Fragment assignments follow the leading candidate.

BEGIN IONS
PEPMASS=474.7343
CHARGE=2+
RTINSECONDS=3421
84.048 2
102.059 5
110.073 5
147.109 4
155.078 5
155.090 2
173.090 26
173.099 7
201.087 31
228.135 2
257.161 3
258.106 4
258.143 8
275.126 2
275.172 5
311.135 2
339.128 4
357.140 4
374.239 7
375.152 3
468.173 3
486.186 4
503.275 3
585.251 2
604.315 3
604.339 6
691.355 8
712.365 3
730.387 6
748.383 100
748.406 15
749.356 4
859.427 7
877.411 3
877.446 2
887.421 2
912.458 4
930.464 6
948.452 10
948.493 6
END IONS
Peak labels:
147.11  y1 +K
275.17  y2 +Q
374.24  y3 +V
503.28  y4 +E
604.34  y5 +T
691.36  y6 +S
748.38  y7 +G
877.41  y8 +E
201.09  b2 +AE
258.11  b3 +G
257.16  y2-H2O
258.14  y2-NH3
730.39  y7-H2O
859.43  y8-H2O
173.09  a2
948.45  precursor
228.14  VQ internal
375.15  EGST internal
What it could be: {"AEGSTEVQK": 0.99}
PTMs: none; Molecular formula: C38H65N11O17; Calculated monoisotopic mass: 947.4560 Da; Intensity explained: 72%; Backbone bonds with an ion: 8 of 8; Neutral mass: 947.454 Da; Peptide ends: one end was not made by the enzyme

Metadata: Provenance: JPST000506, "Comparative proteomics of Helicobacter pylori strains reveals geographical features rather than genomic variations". Experimental condition: organism: Helicobacter pylori. Protease used: trypsin.